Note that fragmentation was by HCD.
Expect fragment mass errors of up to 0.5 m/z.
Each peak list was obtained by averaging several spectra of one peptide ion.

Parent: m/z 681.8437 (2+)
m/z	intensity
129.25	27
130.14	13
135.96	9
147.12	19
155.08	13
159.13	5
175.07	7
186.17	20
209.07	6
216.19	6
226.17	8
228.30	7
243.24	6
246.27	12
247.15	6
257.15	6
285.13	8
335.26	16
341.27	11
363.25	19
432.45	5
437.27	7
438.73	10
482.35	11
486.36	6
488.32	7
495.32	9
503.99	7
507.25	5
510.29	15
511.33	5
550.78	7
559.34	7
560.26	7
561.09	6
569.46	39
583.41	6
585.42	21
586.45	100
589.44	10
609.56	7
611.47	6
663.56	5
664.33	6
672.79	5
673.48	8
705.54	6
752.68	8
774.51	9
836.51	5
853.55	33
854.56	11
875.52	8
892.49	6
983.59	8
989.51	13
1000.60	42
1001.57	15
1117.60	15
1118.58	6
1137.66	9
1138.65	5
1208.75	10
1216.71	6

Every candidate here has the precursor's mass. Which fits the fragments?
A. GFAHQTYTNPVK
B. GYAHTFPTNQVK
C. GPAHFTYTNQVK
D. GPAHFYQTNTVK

C, sequence GPAHFTYTNQVK.

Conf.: almost certain, 99%
Labelled peaks: {"y1+": 147.12, "y2+": 246.27, "y4+": 488.32, "y5+": 589.44, "y7+": 853.55, "y8+": 1000.60, "y9+": 1137.66, "y9++": 569.46, "y10+": 1208.75, "b2+": 155.08, "b3+": 226.17, "b4+": 363.25, "b5+": 510.29, "b6+": 611.47, "b7+": 774.51, "b8+": 875.52, "b9+": 989.51, "b9++": 495.32, "b10+": 1117.60, "b10++": 559.34, "b11+": 1216.71, "y1-H2O+": 129.25, "y2-H2O+": 228.30, "y7-NH3+": 836.51, "y8-NH3+": 983.59, "a4+": 335.26, "a5+": 482.35, "a6+": 583.41, "b5+ M+1": 511.33, "y7+ M+1": 854.56, "y8+ M+1": 1001.57, "b10+ M+1": 1118.58, "y9+ M+1": 1138.65}